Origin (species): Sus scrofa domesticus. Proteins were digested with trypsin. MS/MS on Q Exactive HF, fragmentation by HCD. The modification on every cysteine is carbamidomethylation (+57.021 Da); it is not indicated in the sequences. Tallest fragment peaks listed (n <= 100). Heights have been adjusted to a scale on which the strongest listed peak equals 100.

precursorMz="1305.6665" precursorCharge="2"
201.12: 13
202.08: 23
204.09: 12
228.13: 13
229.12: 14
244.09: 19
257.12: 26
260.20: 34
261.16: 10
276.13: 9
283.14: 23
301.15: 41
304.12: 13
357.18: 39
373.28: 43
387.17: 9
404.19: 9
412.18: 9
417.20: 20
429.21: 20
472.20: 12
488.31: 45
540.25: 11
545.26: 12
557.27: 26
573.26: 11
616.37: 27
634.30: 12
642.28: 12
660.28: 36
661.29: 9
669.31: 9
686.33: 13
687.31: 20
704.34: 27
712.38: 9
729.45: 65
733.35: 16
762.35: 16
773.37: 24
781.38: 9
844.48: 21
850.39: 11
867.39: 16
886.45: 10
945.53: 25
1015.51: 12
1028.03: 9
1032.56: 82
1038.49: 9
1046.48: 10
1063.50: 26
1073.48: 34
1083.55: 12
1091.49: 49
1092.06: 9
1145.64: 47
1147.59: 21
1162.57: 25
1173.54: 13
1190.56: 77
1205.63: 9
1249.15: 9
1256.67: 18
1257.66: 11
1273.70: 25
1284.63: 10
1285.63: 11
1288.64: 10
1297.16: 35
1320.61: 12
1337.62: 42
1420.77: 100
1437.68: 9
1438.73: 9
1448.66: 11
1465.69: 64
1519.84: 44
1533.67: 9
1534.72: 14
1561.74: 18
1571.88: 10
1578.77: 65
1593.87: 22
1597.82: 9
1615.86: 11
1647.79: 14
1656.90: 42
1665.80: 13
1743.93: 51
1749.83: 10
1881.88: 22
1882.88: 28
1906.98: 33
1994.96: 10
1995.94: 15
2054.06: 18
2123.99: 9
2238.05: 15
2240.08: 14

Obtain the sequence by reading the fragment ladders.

Precursor (2+) at m/z 1305.6665: neutral mass 2609.318 Da.

y series from the C-terminal end, starting value H2O + H+ (19.018):
y2 260.20: +241.18 = a gap (could be K + L/I, in either order)
y3 373.28: +113.08 = L/I
y4 488.31: +115.03 = D
y5 616.37: +128.06 = Q
y6 729.45: +113.08 = L/I
y7 844.48: +115.03 = D
y8 945.53: +101.05 = T
y9 1032.56: +87.03 = S
y10 1145.64: +113.08 = L/I
y11 1273.70: +128.06 = Q
y12 1420.77: +147.07 = F
y13 1519.84: +99.07 = V
y14 1656.90: +137.06 = H
y15 1743.93: +87.03 = S
y16 1906.98: +163.05 = Y
y17 2054.06: +147.08 = F
Delta mass, final y ion to intact peptide (MH+): 556.27 = an unassigned stretch

Take a proton (1.007) as the start and read the b series from the N-terminus:
b2 202.08: +201.07 = a gap (could be N + S, in either order)
b3 301.15: +99.07 = V
b4 429.21: +128.06 = Q
b5 557.27: +128.06 = Q
b6 704.34: +147.07 = F
b ion 1091.49: +387.15 = an unassigned stretch
b ion 1190.56: +99.07 = V
b ion 1337.62: +147.06 = F
b ion 1465.69: +128.07 = Q
b ion 1578.77: +113.08 = L/I
b ion 1665.80: +87.03 = S
b ion 1881.88: +216.08 = a gap (could be D + T, or E + S, in either order)
b ion 1994.96: +113.08 = L/I
b ion 2238.05: +243.09 = a gap (could be D + Q, or E + N, or G + W, in either order)
Difference between MH+ less water and the last b ion: 354.27 = an unassigned stretch

So far the sequence reads [201.07 Da]VQQFYSHVFQLSTDLQDL[241.18 Da], with masses in place of the unread parts. L = Leu or Ile.

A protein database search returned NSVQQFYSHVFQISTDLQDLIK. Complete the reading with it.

201.07 = NS (calculated 201.075)
241.18 = IK (calculated 241.179)
Calculated mass 2609.313 Da; observed 2609.318 Da.

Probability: 99%
Peak assignments: y12+ at 1420.77 | y9+ at 1032.56 | b10+ at 1190.56 | b13+ at 1578.77 | y6+ at 729.45 | b12+ at 1465.69 | y15+ at 1743.93 | b9+ at 1091.49 | y10+ at 1145.64 | y4+ at 488.31 | y13+ at 1519.84 | y3+ at 373.28 | b11+ at 1337.62 | y14+ at 1656.90 | b3+ at 301.15 | internal-DLQ at 357.18 | p-NH3++ at 1297.16 | b9-H2O+ at 1073.48 | y2+ at 260.20 | y16+ at 1906.98 | b16+ iso1 at 1882.88 | y5+ at 616.37 | b6+ at 704.34 | b5+ at 557.27 | a9+ at 1063.50 | internal-QQ at 257.12 | y11+ at 1273.70 | a10+ at 1162.57 | y8+ at 945.53 | b2+ at 202.08 | b3-H2O+ at 283.14 | b16+ at 1881.88 | y7+ at 844.48 | internal-ISTD at 417.20 | b6-NH3+ at 687.31 | b4+ at 429.21 | internal-QD at 244.09 | b13-NH3+ at 1561.74 | y17+ at 2054.06 | y11-NH3+ at 1256.67 | b12++ at 733.35 | b19+ at 2238.05 | internal-DL at 229.12 | b14-H2O+ at 1647.79 | b10-NH3+ at 1173.54 | internal-VQ at 228.13 | b6-H2O+ at 686.33 | b14+ at 1665.80 | internal-STD at 304.12 | internal-IS at 201.12 | b11-NH3+ at 1320.61 | internal-DLQD at 472.20 | b5-NH3+ at 540.25 | b12-NH3+ at 1448.66 | b17+ at 1994.96 | b15-NH3+ at 1749.83 | internal-QF at 276.13 | internal-QQF at 404.19 | b4-NH3+ at 412.18 | b13-NH3++ at 781.38